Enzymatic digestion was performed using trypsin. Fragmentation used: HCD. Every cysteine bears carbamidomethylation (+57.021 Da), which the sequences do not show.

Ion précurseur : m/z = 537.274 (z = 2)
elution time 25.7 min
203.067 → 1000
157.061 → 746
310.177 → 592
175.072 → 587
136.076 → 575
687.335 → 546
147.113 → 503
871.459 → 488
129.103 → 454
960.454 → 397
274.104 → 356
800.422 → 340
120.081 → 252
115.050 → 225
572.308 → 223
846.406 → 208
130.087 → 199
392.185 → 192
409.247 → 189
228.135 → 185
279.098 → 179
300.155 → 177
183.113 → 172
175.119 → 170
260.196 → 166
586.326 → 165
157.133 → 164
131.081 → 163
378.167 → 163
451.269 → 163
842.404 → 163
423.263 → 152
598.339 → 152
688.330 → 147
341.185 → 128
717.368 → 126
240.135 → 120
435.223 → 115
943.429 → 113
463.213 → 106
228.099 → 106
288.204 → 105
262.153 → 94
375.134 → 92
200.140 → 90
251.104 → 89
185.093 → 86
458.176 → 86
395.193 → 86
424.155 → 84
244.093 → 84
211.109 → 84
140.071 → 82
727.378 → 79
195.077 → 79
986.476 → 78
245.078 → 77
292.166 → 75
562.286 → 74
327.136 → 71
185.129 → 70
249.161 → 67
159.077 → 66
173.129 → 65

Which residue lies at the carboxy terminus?
Lysine [K].

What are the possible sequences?
INEMYYIK, probability 0.99

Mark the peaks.
y1 +K 147.113; y2 +I 260.196; y3 +Y 423.263; y4 +Y 586.326; y5 +M 717.368; y6 +E 846.406; y7 +N 960.454; b2 +IN 228.135; y1-H2O 129.103; y1-NH3 130.087; y7-NH3 943.429; b2-NH3 211.109; a2 200.140; internal NEM 375.134; internal EMY 424.155; internal MYY 458.176; imm Y 136.076
Further peaks fit a co-eluting peptide: SDALDYVYK [z=2] - b2 203.067; b3 274.104; y2 310.177; y3 409.247; y4 572.308; y5 687.335; y6 800.422; y7 871.459